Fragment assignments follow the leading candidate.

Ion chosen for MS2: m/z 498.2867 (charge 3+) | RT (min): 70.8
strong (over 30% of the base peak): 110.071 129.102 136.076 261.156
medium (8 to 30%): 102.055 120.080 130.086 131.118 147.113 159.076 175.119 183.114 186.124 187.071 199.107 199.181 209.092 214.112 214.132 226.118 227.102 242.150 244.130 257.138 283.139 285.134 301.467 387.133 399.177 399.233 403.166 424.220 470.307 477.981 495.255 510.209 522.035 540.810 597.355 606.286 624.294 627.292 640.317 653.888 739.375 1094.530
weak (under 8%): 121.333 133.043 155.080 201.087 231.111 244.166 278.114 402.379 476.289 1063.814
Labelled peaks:
m/z 147.113: y1
m/z 244.166: y2
m/z 476.289: y9++
m/z 540.810: y10++
m/z 597.355: y11++
m/z 653.888: y12++
m/z 187.071: b2
m/z 129.102: y1-H2O
m/z 130.086: y1-NH3
m/z 159.076: a2
m/z 102.055: immonium E
Peptide call: GELLEGRPLVQGPK, 90%
Elemental formula: C66H113N19O20; Calculated monoisotopic mass: 1491.8409 Da; Precursor error: -1.8 ppm; Matched intensity: 30%; Cleavages seen: 6 of 13; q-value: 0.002; Measured neutral mass: 1491.838 Da; Residues whose order the peaks leave open: G1-E2, G6-G12

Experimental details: The material is from Sus scrofa domesticus. Protein digestion was performed with trypsin. Spectra from Q Exactive HF, fragmentation method HCD.